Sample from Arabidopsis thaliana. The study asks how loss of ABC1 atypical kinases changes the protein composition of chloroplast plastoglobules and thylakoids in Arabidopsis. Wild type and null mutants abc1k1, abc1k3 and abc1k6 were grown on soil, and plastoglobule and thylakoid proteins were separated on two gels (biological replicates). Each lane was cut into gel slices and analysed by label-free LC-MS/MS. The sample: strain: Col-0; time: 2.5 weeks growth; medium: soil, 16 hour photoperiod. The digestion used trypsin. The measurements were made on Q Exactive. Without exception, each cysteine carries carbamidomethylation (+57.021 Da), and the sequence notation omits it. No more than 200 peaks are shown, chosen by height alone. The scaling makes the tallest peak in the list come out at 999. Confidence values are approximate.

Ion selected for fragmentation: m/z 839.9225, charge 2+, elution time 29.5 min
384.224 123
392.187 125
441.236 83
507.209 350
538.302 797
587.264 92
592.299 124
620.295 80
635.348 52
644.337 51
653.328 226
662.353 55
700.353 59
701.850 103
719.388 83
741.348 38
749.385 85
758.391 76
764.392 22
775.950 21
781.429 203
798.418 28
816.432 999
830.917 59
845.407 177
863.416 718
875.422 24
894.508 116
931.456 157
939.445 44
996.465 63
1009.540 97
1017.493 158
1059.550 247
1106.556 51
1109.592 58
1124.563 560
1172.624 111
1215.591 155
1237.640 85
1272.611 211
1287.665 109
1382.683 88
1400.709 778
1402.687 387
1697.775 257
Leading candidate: YIDDLKDPGPTGKPY
Match confidence: confident
Mods: none | Molecular formula: C77H115N17O25 | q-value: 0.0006 | Observed mass: 1677.830 Da | Termini: one end was not made by the enzyme
Labelled peaks: 384.224 (int. PTGK), 392.187 (b3), 507.209 (b4), 538.302 (int. PGPTGK), 592.299 (a5), 620.295 (b5), 644.337 (y12^2), 662.353 (y6), 701.850 (y13^2), 749.385 (b14^2), 758.391 (y14^2), 798.418 (y8-18), 816.432 (y8), 830.917 (precursor-18^2), 845.407 (b7-18), 863.416 (b7), 931.456 (y9), 1017.493 (b9), 1059.550 (y10), 1172.624 (y11), 1215.591 (b11), 1272.611 (b12), 1287.665 (y12), 1400.709 (b13), 1402.687 (y13)